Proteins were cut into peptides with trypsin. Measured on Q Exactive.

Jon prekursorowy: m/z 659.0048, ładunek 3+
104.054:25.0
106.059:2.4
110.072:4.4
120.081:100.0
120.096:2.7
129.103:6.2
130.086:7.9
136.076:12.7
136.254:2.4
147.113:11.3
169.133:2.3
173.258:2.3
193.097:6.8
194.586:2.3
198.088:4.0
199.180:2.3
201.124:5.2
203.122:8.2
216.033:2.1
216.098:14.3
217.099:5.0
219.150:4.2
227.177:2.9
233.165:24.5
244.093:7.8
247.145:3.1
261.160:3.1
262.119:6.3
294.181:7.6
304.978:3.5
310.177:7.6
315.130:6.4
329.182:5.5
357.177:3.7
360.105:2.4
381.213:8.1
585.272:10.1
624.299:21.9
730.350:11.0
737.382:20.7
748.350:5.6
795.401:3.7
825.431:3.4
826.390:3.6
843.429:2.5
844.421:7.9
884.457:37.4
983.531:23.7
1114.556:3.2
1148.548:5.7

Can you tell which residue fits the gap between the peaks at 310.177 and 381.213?
With a residue mass of 71.037, alanine (A) matches the gap of 71.036.

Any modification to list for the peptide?
No, none.

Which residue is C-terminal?
Lysine, i.e. K.

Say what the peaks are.
  104.054 immonium M
  120.081 immonium F
  129.103 y1-H2O
  130.086 y1-NH3
  136.076 immonium Y
  147.113 y1
  198.088 internal-NT-H2O
  201.124 internal-IS
  216.098 internal-NT
  217.099 internal-NT 13C
  219.150 internal-VF-CO
  233.165 internal-FI-CO
  244.093 internal-NE
  247.145 internal-VF
  261.160 internal-FI
  262.119 b2
  310.177 y2
  315.130 internal-NEA
  329.182 internal-ISQ
  357.177 internal-INE
  381.213 y3
  624.299 y5
  730.350 b7-H2O
  737.382 y6
  843.429 b8-H2O
  844.421 b8-NH3
  884.457 y7
  983.531 y8
  1114.556 y9

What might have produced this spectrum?
FNTGISQLMVFINEAYK (firm)

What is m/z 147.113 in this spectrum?
m/z 147.113: y1, the last residue (K), charge 1+.

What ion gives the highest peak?
m/z 120.081 corresponds to immonium F, i.e. the immonium ion of phenylalanine.

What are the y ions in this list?
y1, y2, y3, y5, y6, y7, y8 and y9.

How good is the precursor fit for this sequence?
+0.2 ppm, based on a calculated m/z of 659.0046.